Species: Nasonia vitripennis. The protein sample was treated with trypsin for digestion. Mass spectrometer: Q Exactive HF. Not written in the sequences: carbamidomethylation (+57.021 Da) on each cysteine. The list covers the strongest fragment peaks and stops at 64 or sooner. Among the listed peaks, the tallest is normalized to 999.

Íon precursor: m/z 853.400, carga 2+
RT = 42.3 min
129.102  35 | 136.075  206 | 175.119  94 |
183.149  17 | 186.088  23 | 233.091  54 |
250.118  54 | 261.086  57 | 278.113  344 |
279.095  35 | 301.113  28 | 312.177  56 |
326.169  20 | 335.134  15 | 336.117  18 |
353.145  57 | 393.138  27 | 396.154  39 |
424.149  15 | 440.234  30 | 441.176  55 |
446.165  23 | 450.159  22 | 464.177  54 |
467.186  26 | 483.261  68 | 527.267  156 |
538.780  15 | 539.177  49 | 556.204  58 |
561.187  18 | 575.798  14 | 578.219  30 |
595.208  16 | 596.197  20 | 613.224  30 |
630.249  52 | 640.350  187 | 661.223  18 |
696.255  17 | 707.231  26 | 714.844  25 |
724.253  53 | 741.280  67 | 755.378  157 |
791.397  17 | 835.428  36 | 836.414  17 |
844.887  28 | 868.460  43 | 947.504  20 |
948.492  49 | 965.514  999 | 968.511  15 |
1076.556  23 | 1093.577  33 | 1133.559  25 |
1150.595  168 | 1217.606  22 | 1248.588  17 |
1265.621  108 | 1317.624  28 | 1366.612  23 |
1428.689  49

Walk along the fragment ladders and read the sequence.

The precursor is at m/z 853.400, its charge is 2+, and its neutral mass is 1704.785 Da.

Beginning at water plus a proton (19.018), read the y ions from the C-terminus:
y1 175.119: +156.101 = R
y2 312.177: +137.058 = H
y3 440.234: +128.057 = Q
y4 527.267: +87.033 = S
y5 640.350: +113.083 = L/I
y6 755.378: +115.028 = D
y7 868.460: +113.082 = L/I
y8 965.514: +97.054 = P
y9 1093.577: +128.063 = Q
y10 1150.595: +57.018 = G
y11 1265.621: +115.026 = D
y12 1428.689: +163.068 = Y
Step from the final y ion to the whole peptide (MH+): 277.10 = maybe N + Y; order not shown

b-ion ladder, read starting at the N-terminus, from a single proton (1.007):
b2 278.113: +277.106 = maybe N + Y; order not shown
b3 441.176: +163.063 = Y
b4 556.204: +115.028 = D
b5 613.224: +57.020 = G
b6 741.280: +128.056 = Q

That gives [277.106 Da]YDGQPLDLSQHR; these steps do not settle the rest. Any L could be I.

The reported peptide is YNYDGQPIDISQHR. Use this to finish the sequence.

YN weighs 277.106, for the gap of 277.106.
The whole peptide comes to 1704.786 Da, against 1704.785 measured.

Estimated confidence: 99%
Peaks accounted for: y1 +R (175.119), y2 +H (312.177), y3 +Q (440.234), y4 +S (527.267), y5 +I (640.350), y6 +D (755.378), y7 +I (868.460), y8 +P (965.514), y8²⁺ (483.261), y9 +Q (1093.577), y10 +G (1150.595), y10²⁺ (575.798), y11 +D (1265.621), y12 +Y (1428.689), y12²⁺ (714.844), b2 +YN (278.113), b3 +Y (441.176), b4 +D (556.204), b5 +G (613.224), b6 +Q (741.280), y8-H2O (947.504), y8-NH3 (948.492), y9-NH3 (1076.556), y9-NH3²⁺ (538.780), y10-NH3 (1133.559), y11-NH3 (1248.588), b2-NH3 (261.086), b3-NH3 (424.149), b4-NH3 (539.177), b5-H2O (595.208), b5-NH3 (596.197), b6-NH3 (724.253), a2 (250.118), prec-NH3²⁺ (844.887), internal GQ (186.088), internal YD (279.095), internal DGQ (301.113), internal PID (326.169), internal YDG (336.117), internal NYD (393.138), internal NYDG (450.159), internal YDGQ (464.177), Y immonium (136.075)